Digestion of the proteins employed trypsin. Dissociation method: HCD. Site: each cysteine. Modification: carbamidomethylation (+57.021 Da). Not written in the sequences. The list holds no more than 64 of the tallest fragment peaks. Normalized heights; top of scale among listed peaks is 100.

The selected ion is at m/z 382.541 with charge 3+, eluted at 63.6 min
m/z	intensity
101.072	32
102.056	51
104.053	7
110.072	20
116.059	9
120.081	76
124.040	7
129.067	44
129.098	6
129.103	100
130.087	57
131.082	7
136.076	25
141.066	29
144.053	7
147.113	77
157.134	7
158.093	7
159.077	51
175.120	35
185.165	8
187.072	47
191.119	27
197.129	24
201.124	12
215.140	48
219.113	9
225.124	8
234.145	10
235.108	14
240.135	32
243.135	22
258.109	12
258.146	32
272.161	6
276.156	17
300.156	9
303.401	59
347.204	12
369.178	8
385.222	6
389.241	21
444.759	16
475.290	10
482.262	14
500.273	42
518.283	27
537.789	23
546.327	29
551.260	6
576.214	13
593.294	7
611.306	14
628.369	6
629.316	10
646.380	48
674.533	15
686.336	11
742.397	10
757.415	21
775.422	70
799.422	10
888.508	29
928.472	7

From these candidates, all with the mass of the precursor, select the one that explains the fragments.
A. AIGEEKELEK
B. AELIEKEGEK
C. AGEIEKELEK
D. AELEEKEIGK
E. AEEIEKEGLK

Choice C, AGEIEKELEK. b and y ions matched to peaks: 7 for A, 3 for B, 11 for C, 2 for D and 2 for E.

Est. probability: 0.99
Labelled peaks: y1 (147.113) | y2 (276.156) | y3 (389.241) | y4 (518.283) | y5 (646.380) | y6 (775.422) | y7 (888.508) | y7(2+) (444.759) | y9(2+) (537.789) | b2 (129.067) | b3 (258.109) | y1-H2O (129.103) | y1-NH3 (130.087) | y2-H2O (258.146) | y4-H2O (500.273) | y5-H2O (628.369) | y6-H2O (757.415) | b6-NH3 (611.306) | a2 (101.072) | internal GEI (300.156) | imm(E) (102.056)